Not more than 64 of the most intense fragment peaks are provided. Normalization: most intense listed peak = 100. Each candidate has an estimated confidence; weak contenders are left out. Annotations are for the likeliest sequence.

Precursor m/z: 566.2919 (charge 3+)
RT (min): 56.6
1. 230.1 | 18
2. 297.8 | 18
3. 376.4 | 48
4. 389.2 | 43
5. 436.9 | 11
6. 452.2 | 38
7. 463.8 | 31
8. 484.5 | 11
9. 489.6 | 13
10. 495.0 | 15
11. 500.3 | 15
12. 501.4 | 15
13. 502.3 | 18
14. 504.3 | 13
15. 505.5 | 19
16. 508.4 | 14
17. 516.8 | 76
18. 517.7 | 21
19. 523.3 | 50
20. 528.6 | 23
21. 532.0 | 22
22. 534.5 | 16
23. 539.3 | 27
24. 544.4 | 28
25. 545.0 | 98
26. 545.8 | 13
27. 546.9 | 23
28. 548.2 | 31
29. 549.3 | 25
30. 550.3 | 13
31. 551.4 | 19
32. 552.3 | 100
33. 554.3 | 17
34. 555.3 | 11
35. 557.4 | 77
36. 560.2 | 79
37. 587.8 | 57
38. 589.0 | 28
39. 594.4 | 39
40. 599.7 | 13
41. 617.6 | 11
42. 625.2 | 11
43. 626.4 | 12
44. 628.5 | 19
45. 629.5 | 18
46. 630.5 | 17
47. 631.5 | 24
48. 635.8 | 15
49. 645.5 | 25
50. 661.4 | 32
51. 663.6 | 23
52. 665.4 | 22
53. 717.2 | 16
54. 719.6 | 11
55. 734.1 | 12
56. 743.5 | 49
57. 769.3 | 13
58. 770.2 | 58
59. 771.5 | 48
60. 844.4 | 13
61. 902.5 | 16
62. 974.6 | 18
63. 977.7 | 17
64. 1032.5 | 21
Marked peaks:
376.4 → y1
523.3 → y2
594.4 → y3
297.8 → y3++
665.4 → y4
717.2 → b5
452.2 → b6++
1032.5 → b7
516.8 → b7++
552.3 → b8++
587.8 → b9++
661.4 → b10++
Candidate peptides:
1. [+229.1629]-EGTEAWEAAM[+15.9949]K[+229.1629], secure
Matched intensity: 29%; Bond coverage: 6 of 10; From protein: Cytoplasmic dynein 1 heavy chain 1 (DYNC1H1, Q14204); Residues: 541-551; Species: Homo sapiens; Neutral mass: 1695.854 Da; Order not fixed by the main ion series: E1-A5

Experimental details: Taxon: Homo sapiens. Recorded for this sample: fraction: 17. Protein cleavage by trypsin. Instrument = Orbitrap Fusion Lumos; fragmentation = CID. Fragments were measured at unit resolution, so match them within 0.5 m/z.